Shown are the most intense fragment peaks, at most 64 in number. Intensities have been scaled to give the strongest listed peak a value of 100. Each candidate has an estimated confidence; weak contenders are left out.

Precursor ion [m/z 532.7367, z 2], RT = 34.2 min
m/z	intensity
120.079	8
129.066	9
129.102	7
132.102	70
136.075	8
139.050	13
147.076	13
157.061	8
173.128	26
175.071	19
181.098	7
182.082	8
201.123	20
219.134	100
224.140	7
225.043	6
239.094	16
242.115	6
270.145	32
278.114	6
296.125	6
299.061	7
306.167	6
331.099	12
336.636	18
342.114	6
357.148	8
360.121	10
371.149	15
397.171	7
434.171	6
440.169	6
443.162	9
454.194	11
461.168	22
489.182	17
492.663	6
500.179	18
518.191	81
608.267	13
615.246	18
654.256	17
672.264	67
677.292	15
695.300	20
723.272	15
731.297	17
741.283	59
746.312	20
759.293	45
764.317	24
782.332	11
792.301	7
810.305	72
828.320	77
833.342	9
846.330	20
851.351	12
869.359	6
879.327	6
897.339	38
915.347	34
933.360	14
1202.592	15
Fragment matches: 132.102 -> y1 +L | 219.134 -> y2 +S | 306.167 -> y3 +S | 360.121 -> b3 +M[Oxidation]PD | 461.168 -> b4 +T | 518.191 -> b5 +G | 615.246 -> b6 +P | 672.264 -> b7 +G | 759.293 -> b8 +S | 846.330 -> b9 +S | 933.360 -> b10 +S | 201.123 -> y2-H2O | 181.098 -> b2-CH4SO | 296.125 -> b3-CH4SO | 342.114 -> b3-H2O | 397.171 -> b4-CH4SO | 443.162 -> b4-H2O | 454.194 -> b5-CH4SO | 500.179 -> b5-H2O | 608.267 -> b7-CH4SO | 654.256 -> b7-H2O | 695.300 -> b8-CH4SO | 741.283 -> b8-H2O | 782.332 -> b9-CH4SO | 828.320 -> b9-H2O | 869.359 -> b10-CH4SO | 915.347 -> b10-H2O | 731.297 -> a8 | 147.076 -> int SS-CO | 157.061 -> int SS-H2O | 175.071 -> int SS | 242.115 -> int PGS
ID: M[Oxidation]PDTGPGSSSL (probable); PM[Oxidation]DTGPGSSSL (outside chance)
The peaks leave doubt about the order of one residue pair.
Theoretical neutral mass: 1063.4492 Da
Intensity explained: 64%
Cleavages seen: 8 of 10
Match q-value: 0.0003
Source protein: FYVE, RhoGEF and PH domain-containing protein 3 (FGD3, Q5JSP0)
Protein positions: 19-29

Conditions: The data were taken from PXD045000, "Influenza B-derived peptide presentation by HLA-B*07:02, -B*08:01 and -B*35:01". Source organism: Homo sapiens. Sample details: strain: C1R.B*35:01; material: B-lymphoblastoid cells; genotype: transfected with HLA-B*35:01; treatment: uninfected; extract: HLA class I peptides immunopurified with W6/32 antibody; fraction: pool 1. Protease: none. Mass spectrometer used: Q Exactive.